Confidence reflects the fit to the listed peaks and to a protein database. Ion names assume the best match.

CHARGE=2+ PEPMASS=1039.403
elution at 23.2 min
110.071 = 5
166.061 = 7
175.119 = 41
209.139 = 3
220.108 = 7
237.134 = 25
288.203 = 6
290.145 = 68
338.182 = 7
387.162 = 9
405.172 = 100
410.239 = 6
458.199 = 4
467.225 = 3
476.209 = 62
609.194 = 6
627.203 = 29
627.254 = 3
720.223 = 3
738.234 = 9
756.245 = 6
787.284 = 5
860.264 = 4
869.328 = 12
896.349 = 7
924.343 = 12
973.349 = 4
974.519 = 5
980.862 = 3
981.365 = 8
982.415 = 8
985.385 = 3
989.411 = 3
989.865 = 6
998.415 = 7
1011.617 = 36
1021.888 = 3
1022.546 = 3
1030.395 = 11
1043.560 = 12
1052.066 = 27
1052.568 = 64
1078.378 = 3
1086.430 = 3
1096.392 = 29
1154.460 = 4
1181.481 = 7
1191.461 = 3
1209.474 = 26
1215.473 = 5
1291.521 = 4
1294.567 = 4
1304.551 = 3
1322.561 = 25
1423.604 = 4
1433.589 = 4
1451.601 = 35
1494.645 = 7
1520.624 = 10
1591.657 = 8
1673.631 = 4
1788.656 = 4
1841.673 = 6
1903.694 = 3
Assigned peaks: 175.119 -> y1 | 290.145 -> y2 | 405.172 -> y3 | 476.209 -> y4 | 627.203 -> y5 | 756.245 -> y6 | 869.328 -> y7 | 982.415 -> y8 | 1154.460 -> y10 | 1291.521 -> y11 | 1841.673 -> y15 | 989.865 -> y16++ | 237.134 -> b2 | 338.182 -> b3 | 467.225 -> b4 | 627.254 -> b5 | 787.284 -> b6 | 924.343 -> b7 | 981.365 -> b8 | 1096.392 -> b9 | 1209.474 -> b10 | 1322.561 -> b11 | 1451.601 -> b12 | 1673.631 -> b14 | 1788.656 -> b15 | 1903.694 -> b16 | 387.162 -> y3-H2O | 458.199 -> y4-H2O | 609.194 -> y5-H2O | 738.234 -> y6-H2O | 980.862 -> y16-H2O++ | 1078.378 -> b9-H2O | 1191.461 -> b10-H2O | 1304.551 -> b11-H2O | 1433.589 -> b12-H2O | 209.139 -> a2 | 896.349 -> a7 | 1181.481 -> a10 | 1294.567 -> a11 | 1423.604 -> a12 | 1030.395 -> precursor-H2O++ | 110.071 -> immonium H
Sequence: VHTEC[+57.0215]C[+57.0215]HGDLLEC[+47.9847]ADDR [probable]
Modifications: carbamidomethylation on C5, carbamidomethylation on C6 and trioxidation on C13
Monoisotopic mass: 2076.7935 Da
Share of listed intensity explained: 73%

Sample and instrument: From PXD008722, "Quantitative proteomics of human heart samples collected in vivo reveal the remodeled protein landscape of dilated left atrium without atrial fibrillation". Taxon: Homo sapiens. Sample details: material: right atrium biopsy; clinical group: mitral valve regurgitation; fraction: 11. Protein digestion was performed with trypsin. Fragment spectra were generated by HCD and measured on Q Exactive.